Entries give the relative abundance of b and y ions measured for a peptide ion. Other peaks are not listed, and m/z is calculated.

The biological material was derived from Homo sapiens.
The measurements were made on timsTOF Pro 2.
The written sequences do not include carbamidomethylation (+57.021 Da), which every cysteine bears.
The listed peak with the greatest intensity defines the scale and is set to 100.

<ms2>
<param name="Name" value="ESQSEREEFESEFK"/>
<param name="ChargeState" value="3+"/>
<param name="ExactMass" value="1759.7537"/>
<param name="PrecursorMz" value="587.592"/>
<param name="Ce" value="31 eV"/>
<peak_list>
  <p mz="294.18" rel="36" ion="y2"/>
  <p mz="393.69" rel="49" ion="y6 2+"/>
  <p mz="488.20" rel="39" ion="b8 2+"/>
  <p mz="510.26" rel="39" ion="y4"/>
  <p mz="600.78" rel="39" ion="y9 2+"/>
  <p mz="639.30" rel="29" ion="y5"/>
  <p mz="665.30" rel="61" ion="y10 2+"/>
  <p mz="708.82" rel="85" ion="y11 2+"/>
  <p mz="772.85" rel="100" ion="y12 2+"/>
  <p mz="786.37" rel="34" ion="y6"/>
  <p mz="816.36" rel="52" ion="y13 2+"/>
  <p mz="846.36" rel="51" ion="b7"/>
  <p mz="915.41" rel="36" ion="y7"/>
  <p mz="975.40" rel="39" ion="b8"/>
</peak_list>
</ms2>

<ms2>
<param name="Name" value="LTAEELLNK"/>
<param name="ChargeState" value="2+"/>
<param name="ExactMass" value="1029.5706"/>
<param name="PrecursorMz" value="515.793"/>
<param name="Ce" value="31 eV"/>
<peak_list>
  <p mz="374.24" rel="68" ion="y3"/>
  <p mz="415.22" rel="71" ion="b4"/>
  <p mz="487.32" rel="51" ion="y4"/>
  <p mz="616.37" rel="37" ion="y5"/>
  <p mz="657.35" rel="45" ion="b6"/>
  <p mz="745.41" rel="44" ion="y6"/>
  <p mz="816.45" rel="100" ion="y7"/>
  <p mz="917.49" rel="65" ion="y8"/>
</peak_list>
</ms2>

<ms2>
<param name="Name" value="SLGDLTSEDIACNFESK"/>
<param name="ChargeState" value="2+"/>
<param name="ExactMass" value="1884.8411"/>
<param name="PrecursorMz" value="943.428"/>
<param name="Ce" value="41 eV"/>
<peak_list>
  <p mz="363.19" rel="100" ion="y3"/>
  <p mz="486.26" rel="64" ion="b5"/>
  <p mz="587.30" rel="32" ion="b6"/>
  <p mz="784.33" rel="53" ion="y6"/>
  <p mz="855.37" rel="40" ion="y7"/>
  <p mz="918.41" rel="44" ion="b9"/>
  <p mz="1031.49" rel="46" ion="b10"/>
  <p mz="1083.48" rel="47" ion="y9"/>
  <p mz="1212.52" rel="85" ion="y10"/>
</peak_list>
</ms2>

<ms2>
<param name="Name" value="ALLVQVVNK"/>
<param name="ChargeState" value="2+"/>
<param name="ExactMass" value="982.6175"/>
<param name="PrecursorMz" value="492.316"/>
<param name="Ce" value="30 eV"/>
<peak_list>
  <p mz="261.16" rel="80" ion="y2"/>
  <p mz="298.21" rel="84" ion="b3"/>
  <p mz="360.22" rel="64" ion="y3"/>
  <p mz="459.29" rel="70" ion="y4"/>
  <p mz="525.34" rel="100" ion="b5"/>
  <p mz="587.35" rel="68" ion="y5"/>
  <p mz="624.41" rel="75" ion="b6"/>
  <p mz="686.42" rel="61" ion="y6"/>
  <p mz="799.50" rel="55" ion="y7"/>
  <p mz="912.59" rel="28" ion="y8"/>
</peak_list>
</ms2>